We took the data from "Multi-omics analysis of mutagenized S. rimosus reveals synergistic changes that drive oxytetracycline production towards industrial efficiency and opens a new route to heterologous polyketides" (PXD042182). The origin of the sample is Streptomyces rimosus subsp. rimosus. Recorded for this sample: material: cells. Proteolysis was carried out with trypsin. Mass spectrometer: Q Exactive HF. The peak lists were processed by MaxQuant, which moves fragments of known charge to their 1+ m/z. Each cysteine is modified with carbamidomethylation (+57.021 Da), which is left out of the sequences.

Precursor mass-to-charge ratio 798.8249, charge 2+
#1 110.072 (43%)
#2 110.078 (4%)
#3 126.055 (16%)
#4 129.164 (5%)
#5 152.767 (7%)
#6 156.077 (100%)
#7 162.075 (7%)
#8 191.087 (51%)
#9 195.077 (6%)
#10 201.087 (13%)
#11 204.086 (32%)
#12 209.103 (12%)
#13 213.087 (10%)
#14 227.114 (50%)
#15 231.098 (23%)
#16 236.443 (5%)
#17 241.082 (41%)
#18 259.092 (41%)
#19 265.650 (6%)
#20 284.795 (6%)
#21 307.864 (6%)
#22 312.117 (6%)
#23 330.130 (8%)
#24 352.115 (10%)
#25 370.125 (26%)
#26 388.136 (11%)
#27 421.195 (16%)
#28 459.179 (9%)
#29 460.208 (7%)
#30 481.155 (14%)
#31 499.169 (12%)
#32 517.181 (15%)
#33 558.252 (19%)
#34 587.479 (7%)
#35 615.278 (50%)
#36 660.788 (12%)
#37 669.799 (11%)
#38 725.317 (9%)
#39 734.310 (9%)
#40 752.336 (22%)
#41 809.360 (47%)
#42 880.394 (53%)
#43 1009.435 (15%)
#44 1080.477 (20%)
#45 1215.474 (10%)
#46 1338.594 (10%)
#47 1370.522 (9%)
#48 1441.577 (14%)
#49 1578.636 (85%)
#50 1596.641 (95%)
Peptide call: EEEEAEAGHGHGHAH
Match probability: 99%
Elemental formula: C64H89N23O26 | Calculated monoisotopic mass: 1595.6349 Da | Explained intensity: 71% | Cleavages seen: 13 of 14 | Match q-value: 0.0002 | Source protein: Chaperonin GroEL (groL2, A0ABY3Z609) | Location: 526-540 | Protein's organism: Streptomyces rimosus | Neutral mass: 1595.635 Da
Fragment matches: {"imm. H": 110.072, "y1": 156.077, "internal EA": 201.087, "y2-H2O": 209.103, "y2": 227.114, "a2": 231.098, "b2-H2O": 241.082, "b2": 259.092, "internal EEA": 330.130, "b3-H2O": 370.125, "b3": 388.136, "y4": 421.195, "b4-H2O": 499.169, "b4": 517.181, "y5": 558.252, "y6": 615.278, "y13-H2O²⁺": 660.788, "y14²⁺": 734.310, "y7": 752.336, "y8": 809.360, "y9": 880.394, "y10": 1009.435, "y11": 1080.477, "b12-H2O": 1215.474, "b13": 1370.522, "b14": 1441.577, "precursor": 1596.641}